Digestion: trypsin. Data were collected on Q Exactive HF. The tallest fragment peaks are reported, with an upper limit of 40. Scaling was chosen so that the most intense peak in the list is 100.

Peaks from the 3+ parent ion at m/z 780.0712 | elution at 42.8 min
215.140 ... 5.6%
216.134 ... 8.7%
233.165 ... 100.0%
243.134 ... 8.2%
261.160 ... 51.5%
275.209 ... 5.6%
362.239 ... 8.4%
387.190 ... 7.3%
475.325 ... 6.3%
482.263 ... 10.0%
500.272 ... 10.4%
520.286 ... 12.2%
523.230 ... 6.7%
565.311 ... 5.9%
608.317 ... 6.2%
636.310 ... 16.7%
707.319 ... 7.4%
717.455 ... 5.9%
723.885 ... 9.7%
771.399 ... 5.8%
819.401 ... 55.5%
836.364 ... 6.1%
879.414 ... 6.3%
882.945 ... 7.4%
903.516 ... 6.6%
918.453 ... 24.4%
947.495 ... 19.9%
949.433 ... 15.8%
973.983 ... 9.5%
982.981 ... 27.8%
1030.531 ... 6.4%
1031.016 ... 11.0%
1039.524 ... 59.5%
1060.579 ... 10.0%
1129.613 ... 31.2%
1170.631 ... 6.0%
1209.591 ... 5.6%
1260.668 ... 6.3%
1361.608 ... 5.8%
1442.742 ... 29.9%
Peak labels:
m/z 275.209: y2
m/z 362.239: y3
m/z 475.325: y4
m/z 717.455: y6
m/z 903.516: y8
m/z 1129.613: y10
m/z 565.311: y10^2+
m/z 1442.742: y13
m/z 882.945: y16^2+
m/z 918.453: y17^2+
m/z 982.981: y18^2+
m/z 1039.524: y19^2+
m/z 261.160: b2
m/z 1209.591: b11
m/z 973.983: y18-H2O^2+
m/z 1030.531: y19-H2O^2+
m/z 1031.016: y19-NH3^2+
m/z 233.165: a2
m/z 215.140: internal-IE-CO
m/z 216.134: internal-SK
m/z 243.134: internal-IE
Possible identities:
* FIIEAANHPTDPEADEILSKK - secure, 99%
Chemical formula: C104H164N26O35
Calculated mass: 2337.1852 Da
Precursor mass error: +2.8 ppm
Share of listed intensity explained: 66%
Bonds covered: 11 of 20
Stretches of unproven order: F1-I2, A6-H8, P9-D11, P12-E13, A14-D15, E16-I17